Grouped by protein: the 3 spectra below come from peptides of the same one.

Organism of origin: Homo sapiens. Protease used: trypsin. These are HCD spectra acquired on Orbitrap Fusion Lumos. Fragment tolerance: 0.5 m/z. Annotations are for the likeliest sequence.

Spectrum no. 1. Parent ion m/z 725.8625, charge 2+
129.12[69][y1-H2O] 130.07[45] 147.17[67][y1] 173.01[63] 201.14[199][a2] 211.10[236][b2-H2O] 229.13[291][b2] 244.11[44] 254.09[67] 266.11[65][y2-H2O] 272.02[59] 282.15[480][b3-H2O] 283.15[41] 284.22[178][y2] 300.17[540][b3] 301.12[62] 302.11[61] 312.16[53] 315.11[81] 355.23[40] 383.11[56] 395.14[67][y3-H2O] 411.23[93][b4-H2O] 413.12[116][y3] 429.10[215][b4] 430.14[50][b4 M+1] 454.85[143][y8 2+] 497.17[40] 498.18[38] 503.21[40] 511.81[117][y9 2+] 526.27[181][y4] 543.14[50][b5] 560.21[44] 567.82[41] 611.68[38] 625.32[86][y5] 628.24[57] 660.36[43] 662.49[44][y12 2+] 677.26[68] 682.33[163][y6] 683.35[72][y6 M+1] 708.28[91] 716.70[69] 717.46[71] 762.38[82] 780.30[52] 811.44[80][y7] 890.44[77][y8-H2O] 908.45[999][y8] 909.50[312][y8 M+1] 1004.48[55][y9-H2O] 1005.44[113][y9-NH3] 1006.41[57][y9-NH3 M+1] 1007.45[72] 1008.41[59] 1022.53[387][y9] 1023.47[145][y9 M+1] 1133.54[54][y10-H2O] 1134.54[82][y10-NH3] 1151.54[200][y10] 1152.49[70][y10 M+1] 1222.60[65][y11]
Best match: [+27.9949]-VTAENPEGVIEHK
Reliability: 0.90

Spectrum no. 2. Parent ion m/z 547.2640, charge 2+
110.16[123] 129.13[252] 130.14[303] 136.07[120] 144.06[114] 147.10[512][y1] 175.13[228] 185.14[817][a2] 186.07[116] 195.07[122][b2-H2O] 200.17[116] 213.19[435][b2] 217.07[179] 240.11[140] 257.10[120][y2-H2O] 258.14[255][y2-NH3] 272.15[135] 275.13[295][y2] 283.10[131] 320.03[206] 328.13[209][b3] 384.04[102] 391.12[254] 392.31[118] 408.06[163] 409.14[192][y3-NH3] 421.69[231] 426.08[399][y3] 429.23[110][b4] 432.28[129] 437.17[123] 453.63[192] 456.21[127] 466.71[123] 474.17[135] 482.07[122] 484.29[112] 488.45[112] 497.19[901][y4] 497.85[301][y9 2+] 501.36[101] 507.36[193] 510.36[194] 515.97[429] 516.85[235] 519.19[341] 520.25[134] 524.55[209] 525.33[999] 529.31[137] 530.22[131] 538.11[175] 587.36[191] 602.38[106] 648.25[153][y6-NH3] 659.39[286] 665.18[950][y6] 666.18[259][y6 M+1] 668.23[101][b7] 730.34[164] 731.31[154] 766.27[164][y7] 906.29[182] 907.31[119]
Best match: VLDTPAAC[+47.9847]QK
Reliability: 0.90

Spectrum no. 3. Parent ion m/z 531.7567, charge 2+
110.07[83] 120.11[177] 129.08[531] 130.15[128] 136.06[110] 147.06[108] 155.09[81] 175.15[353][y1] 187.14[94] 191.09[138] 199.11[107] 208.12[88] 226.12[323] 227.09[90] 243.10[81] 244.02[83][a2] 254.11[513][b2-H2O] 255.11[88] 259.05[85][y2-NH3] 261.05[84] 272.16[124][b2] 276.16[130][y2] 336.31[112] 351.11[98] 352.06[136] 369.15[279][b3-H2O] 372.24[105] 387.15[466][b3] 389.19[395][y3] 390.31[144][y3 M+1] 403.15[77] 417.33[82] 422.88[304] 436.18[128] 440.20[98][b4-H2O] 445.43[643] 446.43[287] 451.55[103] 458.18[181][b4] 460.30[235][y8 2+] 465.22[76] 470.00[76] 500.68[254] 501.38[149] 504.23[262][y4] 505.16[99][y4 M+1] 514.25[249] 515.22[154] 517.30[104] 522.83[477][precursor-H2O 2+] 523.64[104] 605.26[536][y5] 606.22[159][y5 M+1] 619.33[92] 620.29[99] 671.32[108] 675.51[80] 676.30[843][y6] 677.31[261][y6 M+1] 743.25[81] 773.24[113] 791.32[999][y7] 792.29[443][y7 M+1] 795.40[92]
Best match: [+27.9949]-DKDATDLTR
Reliability: 0.85

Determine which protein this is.
Titin (TTN, Q8WZ42).